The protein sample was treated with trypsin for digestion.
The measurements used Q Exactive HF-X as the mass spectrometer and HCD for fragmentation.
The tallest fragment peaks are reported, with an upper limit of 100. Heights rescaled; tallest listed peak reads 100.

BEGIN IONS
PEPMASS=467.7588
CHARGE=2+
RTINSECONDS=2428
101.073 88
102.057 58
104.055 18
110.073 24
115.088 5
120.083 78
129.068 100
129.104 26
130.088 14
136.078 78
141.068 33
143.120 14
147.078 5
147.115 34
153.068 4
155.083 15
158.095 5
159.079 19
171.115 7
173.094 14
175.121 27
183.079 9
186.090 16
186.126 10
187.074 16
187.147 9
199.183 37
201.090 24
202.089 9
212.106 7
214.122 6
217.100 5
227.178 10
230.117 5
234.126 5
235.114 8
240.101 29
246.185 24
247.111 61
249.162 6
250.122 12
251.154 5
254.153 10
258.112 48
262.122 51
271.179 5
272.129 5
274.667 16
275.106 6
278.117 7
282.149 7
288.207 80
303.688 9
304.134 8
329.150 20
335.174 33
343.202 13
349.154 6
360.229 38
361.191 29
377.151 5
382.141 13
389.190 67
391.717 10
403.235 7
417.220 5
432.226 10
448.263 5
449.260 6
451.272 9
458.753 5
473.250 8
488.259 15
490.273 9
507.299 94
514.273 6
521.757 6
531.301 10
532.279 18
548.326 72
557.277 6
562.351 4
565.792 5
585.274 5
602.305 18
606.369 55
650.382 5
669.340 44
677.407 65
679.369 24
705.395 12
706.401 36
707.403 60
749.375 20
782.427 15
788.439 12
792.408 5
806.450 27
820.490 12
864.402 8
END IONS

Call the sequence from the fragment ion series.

The precursor is at m/z 467.7588, its charge is 2+, and its neutral mass is 933.503 Da.

Series: y; read from: C-terminus; start: water plus a proton (19.018):
y1 147.115: +128.097 = K
y2 246.185: +99.070 = V
y3 360.229: +114.044 = N
y4 507.299: +147.070 = F
y5 606.369: +99.070 = V
y6 677.407: +71.038 = A
y7 806.450: +129.043 = E
What is left from the last y ion to MH+: 128.06 = a gap that fits Q, or A + G (order open)

b series, N-terminal residue first, counted from a proton (1.007):
b(n) 129.068: +128.061 = a gap that fits Q, or A + G (order open)
b(n) 258.112: +129.044 = E
b(n) 329.150: +71.038 = A

Partial sequence: (128.061 Da)EAVFNVK.

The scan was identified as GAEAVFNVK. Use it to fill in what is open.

128.061 Da is GA, whose residues add up to 128.059.
The peptide's calculated mass is 933.492 Da.

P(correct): 99%
Assignments: 101.073 a2+, 102.057 E immonium, 120.083 F immonium, 129.068 b2+, 129.104 y1-H2O+, 130.088 y1-NH3+, 147.115 y1+, 230.117 a3+, 240.101 b3-H2O+, 246.185 y2+, 254.153 y4++, 258.112 b3+, 272.129 AEA internal, 303.688 y5++, 329.150 b4+, 343.202 y3-NH3+, 360.229 y3+, 361.191 VFN internal, 458.753 precursor-H2O++, 490.273 y4-NH3+, 507.299 y4+, 557.277 b6-H2O+, 606.369 y5+, 677.407 y6+, 788.439 y7-H2O+, 806.450 y7+